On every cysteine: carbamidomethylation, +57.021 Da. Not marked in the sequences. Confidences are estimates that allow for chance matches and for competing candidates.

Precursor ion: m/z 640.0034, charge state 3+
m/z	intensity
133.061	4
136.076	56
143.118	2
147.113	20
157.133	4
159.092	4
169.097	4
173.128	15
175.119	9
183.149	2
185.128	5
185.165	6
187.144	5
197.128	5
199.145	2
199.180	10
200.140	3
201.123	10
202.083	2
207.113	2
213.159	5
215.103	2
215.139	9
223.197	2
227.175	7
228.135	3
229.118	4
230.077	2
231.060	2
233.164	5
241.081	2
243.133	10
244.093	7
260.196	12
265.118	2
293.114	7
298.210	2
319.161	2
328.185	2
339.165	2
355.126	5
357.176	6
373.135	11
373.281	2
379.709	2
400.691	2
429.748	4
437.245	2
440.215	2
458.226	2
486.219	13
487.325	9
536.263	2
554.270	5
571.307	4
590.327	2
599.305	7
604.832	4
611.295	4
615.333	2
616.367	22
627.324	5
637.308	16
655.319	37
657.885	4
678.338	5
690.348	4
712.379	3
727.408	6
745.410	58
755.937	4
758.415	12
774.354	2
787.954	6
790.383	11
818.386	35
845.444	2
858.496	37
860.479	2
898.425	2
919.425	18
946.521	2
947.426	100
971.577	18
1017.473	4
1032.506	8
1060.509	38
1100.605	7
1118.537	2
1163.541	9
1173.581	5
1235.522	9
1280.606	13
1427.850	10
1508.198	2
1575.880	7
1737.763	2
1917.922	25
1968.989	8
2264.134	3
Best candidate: RFYSTYELLEENIIK (0.99)
Modified residues: none | Calculated mass: 1916.9884 Da | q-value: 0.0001 | Order not fixed by the main ion series: R1-S4
Annotated peaks:
147.113 y(1)
260.196 y(2)
373.281 y(3)
187.144 y(3)++
487.325 y(4)
616.367 y(5)
745.410 y(6)
858.496 y(7)
429.748 y(7)++
971.577 y(8)
1100.605 y(9)
554.270 b(4)
655.319 b(5)
818.386 b(6)
947.426 b(7)
1060.509 b(8)
1173.581 b(9)
727.408 y(6)-H2O
536.263 b(4)-H2O
637.308 b(5)-H2O
319.161 b(5)-H2O++
400.691 b(6)-H2O++
627.324 a(5)
919.425 a(7)
199.180 internal LL-CO
200.140 internal NI-CO
215.139 internal EL-CO
227.175 internal LL
228.135 internal NI
243.133 internal EL
244.093 internal EN
265.118 internal TY
293.114 internal YE
339.165 internal ENI-H2O
355.126 internal EEN-H2O
357.176 internal ENI
373.135 internal EEN
486.219 internal LEEN
136.076 imm Y

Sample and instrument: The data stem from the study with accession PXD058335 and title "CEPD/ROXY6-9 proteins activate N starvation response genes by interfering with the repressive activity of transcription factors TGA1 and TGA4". Species of origin: Arabidopsis thaliana. The sample: strain: Col-0; material: root; treatment: biotin 150 µM, 1 h; extract: streptavidin pull-down of biotinylated proteins. Peptides were produced with trypsin as the protease. Measured on Q Exactive HF. Fragment peaks have been charge-reduced to 1+ wherever their charge could be determined.